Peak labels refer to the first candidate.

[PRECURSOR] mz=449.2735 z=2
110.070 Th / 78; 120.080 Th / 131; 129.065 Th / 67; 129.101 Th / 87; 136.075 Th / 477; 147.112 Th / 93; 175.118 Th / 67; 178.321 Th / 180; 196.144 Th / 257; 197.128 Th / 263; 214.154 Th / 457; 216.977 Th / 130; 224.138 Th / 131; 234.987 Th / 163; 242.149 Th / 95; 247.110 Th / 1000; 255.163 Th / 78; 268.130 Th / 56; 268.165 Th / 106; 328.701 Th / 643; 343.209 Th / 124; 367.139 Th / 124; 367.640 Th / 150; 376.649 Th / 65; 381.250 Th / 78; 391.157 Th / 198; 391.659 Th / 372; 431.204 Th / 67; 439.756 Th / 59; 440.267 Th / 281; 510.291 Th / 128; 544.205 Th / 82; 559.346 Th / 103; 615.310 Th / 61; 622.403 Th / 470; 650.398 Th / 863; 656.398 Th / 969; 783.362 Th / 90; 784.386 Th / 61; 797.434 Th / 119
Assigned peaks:
mz,ion
129.101,y1-H2O
147.112,y1
214.154,a2
224.138,b2-H2O
242.149,b2
268.165,int(IPG)
328.701,y6++
381.250,int(IPGL)
440.267,precursor-H2O++
510.291,int(PGLLE)
559.346,y5
622.403,b6
656.398,y6
Possible sequences:
- QIPGLLEK [90%]
Mods: none | Error: -0.7 ppm | Explained intensity: 40% | Measured neutral mass: 896.532 Da | Cleavage: one end was not made by the enzyme | Residues whose order the peaks leave open: Q1-I2, G4-L6

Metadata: Species listed for the study: Yarrowia lipolytica and Rhodotorula toruloides. Sample conditions: strain: IFO0880; material: cells; method: label-free data-dependent acquisition, Orbitrap Fusion Lumos. Enzyme used for proteolysis: trypsin. Peptides were fragmented with HCD.